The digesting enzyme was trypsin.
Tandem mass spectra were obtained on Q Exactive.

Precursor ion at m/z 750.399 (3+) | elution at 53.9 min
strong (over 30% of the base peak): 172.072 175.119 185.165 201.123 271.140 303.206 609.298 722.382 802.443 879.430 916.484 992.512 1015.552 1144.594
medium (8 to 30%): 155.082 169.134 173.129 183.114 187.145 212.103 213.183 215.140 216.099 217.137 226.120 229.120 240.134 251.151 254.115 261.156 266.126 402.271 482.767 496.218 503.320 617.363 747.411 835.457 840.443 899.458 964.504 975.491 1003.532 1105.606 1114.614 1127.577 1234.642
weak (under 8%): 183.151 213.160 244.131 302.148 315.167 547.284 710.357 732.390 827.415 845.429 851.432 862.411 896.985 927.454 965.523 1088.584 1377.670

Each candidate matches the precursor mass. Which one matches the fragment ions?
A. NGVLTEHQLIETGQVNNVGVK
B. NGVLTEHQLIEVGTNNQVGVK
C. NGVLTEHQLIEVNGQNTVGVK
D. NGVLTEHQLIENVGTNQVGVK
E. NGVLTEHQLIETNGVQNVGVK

The peptide is NGVLTEHQLIEVNGQNTVGVK (C).

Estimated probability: 0.99
What each peak is: b2+ at 172.072, int(TV-CO) at 173.129, int(TV-H2O) at 183.114, int(VL-CO) at 185.165, int(LT-CO) at 187.145, int(TV) at 201.123, int(VL) at 213.160, int(LT) at 215.140, int(NT) at 216.099, int(EV) at 229.120, b3-NH3+ at 254.115, int(HQ) at 266.126, b3+ at 271.140, y3+ at 303.206, int(NTV) at 315.167, y4+ at 402.271, int(TEHQ) at 496.218, y5+ at 503.320, y6+ at 617.363, y8+ at 802.443, a8+ at 851.432, b8-NH3+ at 862.411, b8+ at 879.430, y9-NH3+ at 899.458, y9+ at 916.484, b9-NH3+ at 975.491, b9+ at 992.512, y10+ at 1015.552, b10-NH3+ at 1088.584, b10+ at 1105.606, y11-NH3+ at 1127.577, y11+ at 1144.594, b11+ at 1234.642